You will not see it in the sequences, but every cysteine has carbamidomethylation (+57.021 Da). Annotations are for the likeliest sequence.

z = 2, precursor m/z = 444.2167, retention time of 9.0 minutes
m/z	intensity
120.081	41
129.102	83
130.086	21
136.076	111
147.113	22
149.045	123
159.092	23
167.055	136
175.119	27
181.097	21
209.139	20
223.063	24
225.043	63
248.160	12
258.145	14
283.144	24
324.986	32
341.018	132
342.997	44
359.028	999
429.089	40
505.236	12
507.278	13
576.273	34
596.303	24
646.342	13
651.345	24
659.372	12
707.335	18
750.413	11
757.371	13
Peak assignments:
147.11: y1 +K
248.16: y2 +T
596.30: y5 +SNF
129.10: y1-H2O
130.09: y1-NH3
707.34: y6-NH3
120.08: imm F
136.08: imm Y
Top hit: YQSNFTK [90%]
PTMs: none
Calculated mass: 886.4185 Da
Error: +0.4 ppm
Share of listed intensity explained: 15%
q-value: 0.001

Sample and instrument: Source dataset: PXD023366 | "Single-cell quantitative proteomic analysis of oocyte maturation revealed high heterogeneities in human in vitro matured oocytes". Sample source (organism): Homo sapiens. Protease: trypsin. The mass spectrometer used was Q Exactive HF, with HCD as the fragmentation method.